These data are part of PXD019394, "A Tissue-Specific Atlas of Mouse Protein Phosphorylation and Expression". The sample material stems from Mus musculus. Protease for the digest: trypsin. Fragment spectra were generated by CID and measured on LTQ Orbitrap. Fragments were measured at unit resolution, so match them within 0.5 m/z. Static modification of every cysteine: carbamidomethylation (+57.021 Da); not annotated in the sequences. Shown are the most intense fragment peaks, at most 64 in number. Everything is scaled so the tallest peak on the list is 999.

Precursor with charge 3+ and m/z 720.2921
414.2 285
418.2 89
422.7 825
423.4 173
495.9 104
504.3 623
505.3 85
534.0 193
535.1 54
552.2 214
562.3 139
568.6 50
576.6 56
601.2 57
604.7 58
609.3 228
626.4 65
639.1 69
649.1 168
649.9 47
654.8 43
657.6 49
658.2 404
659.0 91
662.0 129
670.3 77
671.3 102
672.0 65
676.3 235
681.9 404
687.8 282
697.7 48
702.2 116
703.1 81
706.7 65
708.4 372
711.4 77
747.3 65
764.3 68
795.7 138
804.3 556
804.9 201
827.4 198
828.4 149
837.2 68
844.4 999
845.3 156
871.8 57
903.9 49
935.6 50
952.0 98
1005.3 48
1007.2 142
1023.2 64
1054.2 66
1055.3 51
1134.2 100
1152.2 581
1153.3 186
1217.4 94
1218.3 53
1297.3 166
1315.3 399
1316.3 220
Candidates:
1) DAS(ph)PTPSTDAEYPANGSGADR (confidence 90%)
2) DASPT(ph)PSTDAEYPANGSGADR (confidence 10%)
The doubt is over which residue is modified.
Modifications: phosphorylation on S3
Chemical formula: C84H128N25O40P
Calculated mass: 2157.8488 Da
Bonds covered: 10 of 20
Neutral mass: 2157.854 Da
Order not fixed by the main ion series: D1-T5, S7-T8, D9-A10, G16-S17, G18-R21
Fragment ions, assuming the first:
y4: 418.2
y6: 562.3
y7: 676.3
y8: 747.3
y9: 844.4
y9 2+: 422.7
y10: 1007.2
y10 2+: 504.3
y11 2+: 568.6
y13 2+: 662.0
y16 2+: 804.3
b5: 552.2
b6: 649.1
b8: 837.2
b10: 1023.2
b11: 1152.2
b11 2+: 576.6
b12: 1315.3
b12 2+: 658.2
b13 2+: 706.7
b5-H2O: 534.0
b10-H2O: 1005.3
b11-H3PO4: 1054.2
b11-H2O: 1134.2
b12-H3PO4: 1217.4
b12-H3PO4 2+: 609.3
b13-H2O 2+: 697.7
parent-H3PO4 3+: 687.8
b5-H2O 13C: 535.1
y9 13C: 845.3
b11-H3PO4 13C: 1055.3
b11 13C: 1153.3
b12-H3PO4 13C: 1218.3
b12 13C: 1316.3